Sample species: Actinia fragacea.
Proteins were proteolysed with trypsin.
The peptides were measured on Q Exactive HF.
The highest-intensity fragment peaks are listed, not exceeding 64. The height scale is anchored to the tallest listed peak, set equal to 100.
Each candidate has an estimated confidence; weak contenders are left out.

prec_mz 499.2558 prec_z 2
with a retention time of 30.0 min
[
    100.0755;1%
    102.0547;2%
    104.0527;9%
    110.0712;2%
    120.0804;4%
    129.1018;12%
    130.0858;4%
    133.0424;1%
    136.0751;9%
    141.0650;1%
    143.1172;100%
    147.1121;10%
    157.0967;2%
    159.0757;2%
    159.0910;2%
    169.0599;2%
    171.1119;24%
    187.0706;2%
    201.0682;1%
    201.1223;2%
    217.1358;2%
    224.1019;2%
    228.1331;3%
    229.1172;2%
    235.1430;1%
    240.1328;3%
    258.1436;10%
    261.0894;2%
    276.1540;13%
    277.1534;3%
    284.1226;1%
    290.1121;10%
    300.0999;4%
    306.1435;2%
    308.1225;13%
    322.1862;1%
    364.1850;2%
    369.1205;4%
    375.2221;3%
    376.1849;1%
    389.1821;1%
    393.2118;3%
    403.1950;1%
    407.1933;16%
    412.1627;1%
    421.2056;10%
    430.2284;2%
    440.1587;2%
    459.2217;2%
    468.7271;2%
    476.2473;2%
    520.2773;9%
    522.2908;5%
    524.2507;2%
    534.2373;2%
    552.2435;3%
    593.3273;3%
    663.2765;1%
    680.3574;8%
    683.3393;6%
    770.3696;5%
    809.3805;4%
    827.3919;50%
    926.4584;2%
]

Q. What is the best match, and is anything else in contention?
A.
- AVGSYLMEK	confident, 99%

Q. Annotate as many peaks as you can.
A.
- imm(E), 102.0547
- imm(M), 104.0527
- y1-H2O, 129.1018
- y1-NH3, 130.0858
- imm(Y), 136.0751
- a2, 143.1172
- y1, 147.1121
- VG internal, 157.0967
- b2, 171.1119
- b3, 228.1331
- y2-H2O, 258.1436
- ME internal, 261.0894
- y2, 276.1540
- YL internal, 277.1534
- GSY-H2O internal, 290.1121
- GSY internal, 308.1225
- SYL internal, 364.1850
- y3-H2O, 389.1821
- y3, 407.1933
- GSYL internal, 421.2056
- y4, 520.2773
- y5, 683.3393
- y6, 770.3696
- y7-H2O, 809.3805
- y7, 827.3919
- y8, 926.4584

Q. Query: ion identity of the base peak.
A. At m/z 143.1172 the ion is a2, which denotes the first 2 residues (AV), charge 1+, minus CO.

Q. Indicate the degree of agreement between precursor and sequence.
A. Using the theoretical m/z of 499.2548, one obtains an error of +2.0 ppm.

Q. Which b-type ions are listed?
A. b2 and b3.

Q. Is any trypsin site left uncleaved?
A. Zero missed sites.